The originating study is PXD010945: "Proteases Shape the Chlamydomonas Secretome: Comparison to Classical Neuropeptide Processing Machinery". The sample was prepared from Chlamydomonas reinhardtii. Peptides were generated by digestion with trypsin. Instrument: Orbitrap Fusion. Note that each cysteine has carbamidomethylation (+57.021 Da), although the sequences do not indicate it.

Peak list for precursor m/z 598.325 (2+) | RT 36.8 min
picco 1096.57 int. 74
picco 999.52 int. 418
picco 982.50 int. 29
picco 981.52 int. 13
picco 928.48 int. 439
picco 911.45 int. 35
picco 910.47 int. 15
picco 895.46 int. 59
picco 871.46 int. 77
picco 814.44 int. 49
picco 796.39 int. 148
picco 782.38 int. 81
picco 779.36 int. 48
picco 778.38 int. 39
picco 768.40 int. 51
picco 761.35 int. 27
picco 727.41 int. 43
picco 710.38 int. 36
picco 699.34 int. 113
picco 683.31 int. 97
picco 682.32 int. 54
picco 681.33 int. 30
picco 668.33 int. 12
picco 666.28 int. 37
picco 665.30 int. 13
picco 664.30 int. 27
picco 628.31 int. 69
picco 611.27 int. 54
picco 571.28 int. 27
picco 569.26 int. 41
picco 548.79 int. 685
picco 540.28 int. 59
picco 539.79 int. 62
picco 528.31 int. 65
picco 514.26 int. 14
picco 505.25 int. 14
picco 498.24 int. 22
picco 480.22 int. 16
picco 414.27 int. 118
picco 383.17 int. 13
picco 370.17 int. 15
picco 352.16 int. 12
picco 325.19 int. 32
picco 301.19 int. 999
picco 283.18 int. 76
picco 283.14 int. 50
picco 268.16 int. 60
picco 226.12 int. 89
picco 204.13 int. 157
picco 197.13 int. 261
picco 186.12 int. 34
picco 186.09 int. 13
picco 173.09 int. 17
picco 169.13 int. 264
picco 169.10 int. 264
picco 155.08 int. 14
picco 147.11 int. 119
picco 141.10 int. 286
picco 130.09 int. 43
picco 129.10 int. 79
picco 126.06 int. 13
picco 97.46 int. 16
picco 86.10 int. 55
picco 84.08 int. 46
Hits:
1. VPAGGSQANLPGK (confident)
Modifications: none
Elemental formula: C51H86N16O17
Theoretical neutral mass: 1194.6357 Da
Intensity explained: 84%
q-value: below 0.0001
Protein: Flagellar associated protein (CHLRE_02g077750v5, A0A2K3E094)
Protein's organism: Chlamydomonas reinhardtii
Precursor neutral mass: 1194.635 Da
Assignments: 301.19 = y3, 548.79 = y12^2, 928.48 = y10, 999.52 = y11, 141.10 = int PA-28, 169.13 = a2, 169.10 = int PA, 197.13 = b2, 204.13 = y2, 147.11 = y1, 414.27 = y4, 226.12 = int PAG, 782.38 = b9, 129.10 = y1-18, 871.46 = y9, 283.18 = y3-18, 1096.57 = y12, 528.31 = y5, 539.79 = y12-18^2, 268.16 = b3, 540.28 = y12-17^2, 895.46 = b10, 86.10 = imm L/I, 283.14 = int PAGG, 814.44 = y8, 84.08 = imm K-17, 130.09 = y1-17, 727.41 = y7, 710.38 = y7-17, 911.45 = y10-17, 186.12 = y2-18, 325.19 = b4, 982.50 = y11-17, 370.17 = int PAGGS, 910.47 = y10-18, 155.08 = int PG, 186.09 = int AN, 668.33 = b8